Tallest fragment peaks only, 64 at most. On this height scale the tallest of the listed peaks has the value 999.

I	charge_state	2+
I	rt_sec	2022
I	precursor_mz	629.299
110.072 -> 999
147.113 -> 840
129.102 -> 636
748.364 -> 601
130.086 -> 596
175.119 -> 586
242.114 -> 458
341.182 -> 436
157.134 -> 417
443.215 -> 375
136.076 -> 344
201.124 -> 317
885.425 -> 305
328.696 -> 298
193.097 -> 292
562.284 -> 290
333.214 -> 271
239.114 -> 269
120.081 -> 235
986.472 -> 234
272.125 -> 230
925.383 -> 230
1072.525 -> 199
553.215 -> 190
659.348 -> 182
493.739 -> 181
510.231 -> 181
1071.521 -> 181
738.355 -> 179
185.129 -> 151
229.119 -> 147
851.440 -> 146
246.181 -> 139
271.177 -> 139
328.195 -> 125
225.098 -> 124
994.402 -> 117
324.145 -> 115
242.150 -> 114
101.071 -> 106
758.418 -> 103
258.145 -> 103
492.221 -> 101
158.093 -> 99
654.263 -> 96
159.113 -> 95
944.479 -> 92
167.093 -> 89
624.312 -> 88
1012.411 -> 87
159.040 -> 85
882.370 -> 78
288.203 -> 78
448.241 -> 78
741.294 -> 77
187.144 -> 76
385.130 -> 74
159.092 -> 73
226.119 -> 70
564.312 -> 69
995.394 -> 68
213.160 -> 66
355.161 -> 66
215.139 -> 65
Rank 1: [Carbamyl]-DITHWNDSVK
Confidence: high, 99%
Elemental formula: C54H80N16O19
Bond coverage: 9 of 9
Precursor neutral mass: 1256.583 Da
Residues the ladder does not order: none
Labelled peaks:
- 110.072: imm(H)
- 129.102: y_1-H2O
- 130.086: y_1-NH3
- 147.113: y_1
- 159.040: b_1
- 159.092: imm(W)
- 187.144: int. IT-CO
- 215.139: int. IT
- 239.114: int. TH
- 246.181: y_2
- 272.125: b_2
- 324.145: int. HW
- 333.214: y_3
- 355.161: b_3-H2O
- 443.215: y_7²⁺
- 448.241: y_4
- 492.221: b_4-H2O
- 493.739: y_8²⁺
- 510.231: b_4
- 553.215: int. HWND
- 562.284: y_5
- 748.364: y_6
- 885.425: y_7
- 925.383: b_7
- 986.472: y_8
- 994.402: b_8-H2O
- 995.394: b_8-NH3
- 1012.411: b_8

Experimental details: This sample is of Homo sapiens origin. Conditions of this sample: clinical group: histologically normal; time: adult; material: lung; extract: basic reversed-phase peptide fractionation; method: basic reversed-phase fractionation, LTQ Orbitrap Velos; fraction: 18. How were the ions fragmented? By HCD.